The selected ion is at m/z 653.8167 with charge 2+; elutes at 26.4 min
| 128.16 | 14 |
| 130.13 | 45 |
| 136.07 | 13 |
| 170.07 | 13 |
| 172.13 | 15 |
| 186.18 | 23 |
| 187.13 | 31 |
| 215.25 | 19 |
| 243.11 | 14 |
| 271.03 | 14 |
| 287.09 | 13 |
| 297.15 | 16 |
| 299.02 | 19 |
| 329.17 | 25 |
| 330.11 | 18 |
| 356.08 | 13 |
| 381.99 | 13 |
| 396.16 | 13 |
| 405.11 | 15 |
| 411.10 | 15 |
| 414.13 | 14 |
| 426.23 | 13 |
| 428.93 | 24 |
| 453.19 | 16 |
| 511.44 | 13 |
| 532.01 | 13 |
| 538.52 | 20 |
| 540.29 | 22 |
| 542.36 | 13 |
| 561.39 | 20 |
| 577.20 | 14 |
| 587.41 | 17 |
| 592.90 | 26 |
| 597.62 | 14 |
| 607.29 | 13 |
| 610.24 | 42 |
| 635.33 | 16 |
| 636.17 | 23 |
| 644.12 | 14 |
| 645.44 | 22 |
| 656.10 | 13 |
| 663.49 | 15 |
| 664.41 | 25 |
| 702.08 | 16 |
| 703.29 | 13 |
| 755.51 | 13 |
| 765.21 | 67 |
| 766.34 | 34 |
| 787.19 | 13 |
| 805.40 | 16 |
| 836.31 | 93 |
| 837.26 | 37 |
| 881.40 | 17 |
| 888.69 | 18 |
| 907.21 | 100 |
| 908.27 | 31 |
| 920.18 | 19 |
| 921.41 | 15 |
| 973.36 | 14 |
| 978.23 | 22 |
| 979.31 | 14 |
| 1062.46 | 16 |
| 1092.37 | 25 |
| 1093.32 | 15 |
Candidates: {"LTNAAATSGDGYR[Label:13C(6)15N(4)]": "confident, 99%"}
Formula: C47[13C]6H85N13[15N]4O21
Monoisotopic mass: 1305.6189 Da
Error: -0.0 ppm
Explained intensity: 44%
Residues whose order the peaks leave open: L1-T2, T7-S8, G11-R13
Peak labels:
| 128.16 | 14 | n/a
| 130.13 | 45 | n/a
| 136.07 | 13 | Imm-Y
| 170.07 | 13 | n/a
| 172.13 | 15 | n/a
| 186.18 | 23 | n/a
| 187.13 | 31 | a2
| 215.25 | 19 | b2
| 243.11 | 14 | n/a
| 271.03 | 14 | n/a
| 287.09 | 13 | n/a
| 297.15 | 16 | n/a
| 299.02 | 19 | n/a
| 329.17 | 25 | b3
| 330.11 | 18 | n/a
| 356.08 | 13 | n/a
| 381.99 | 13 | b4-H2O
| 396.16 | 13 | n/a
| 405.11 | 15 | y3
| 411.10 | 15 | n/a
| 414.13 | 14 | n/a
| 426.23 | 13 | n/a
| 428.93 | 24 | n/a
| 453.19 | 16 | b5-H2O
| 511.44 | 13 | n/a
| 532.01 | 13 | n/a
| 538.52 | 20 | n/a
| 540.29 | 22 | n/a
| 542.36 | 13 | b6
| 561.39 | 20 | n/a
| 577.20 | 14 | y5
| 587.41 | 17 | n/a
| 592.90 | 26 | n/a
| 597.62 | 14 | n/a
| 607.29 | 13 | n/a
| 610.24 | 42 | n/a
| 635.33 | 16 | n/a
| 636.17 | 23 | n/a
| 644.12 | 14 | n/a
| 645.44 | 22 | n/a
| 656.10 | 13 | n/a
| 663.49 | 15 | n/a
| 664.41 | 25 | n/a
| 702.08 | 16 | n/a
| 703.29 | 13 | n/a
| 755.51 | 13 | n/a
| 765.21 | 67 | y7
| 766.34 | 34 | y7 iso1
| 787.19 | 13 | b9
| 805.40 | 16 | n/a
| 836.31 | 93 | y8
| 837.26 | 37 | y8 iso1
| 881.40 | 17 | n/a
| 888.69 | 18 | n/a
| 907.21 | 100 | y9
| 908.27 | 31 | y9 iso1
| 920.18 | 19 | n/a
| 921.41 | 15 | n/a
| 973.36 | 14 | n/a
| 978.23 | 22 | y10
| 979.31 | 14 | y10 iso1
| 1062.46 | 16 | n/a
| 1092.37 | 25 | y11
| 1093.32 | 15 | y11 iso1

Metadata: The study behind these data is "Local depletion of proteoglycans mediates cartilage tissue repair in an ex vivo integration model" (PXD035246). The sample comes from Sus scrofa domesticus. Experimental condition: material: articular cartilage explant; medium: SILAC DMEM with 10% dialyzed FBS, heavy arginine and lysine. The protein sample was treated with trypsin for digestion. Run on Orbitrap Fusion Lumos, fragmented with HCD. The fragment scans are low resolution (about ±0.5 m/z).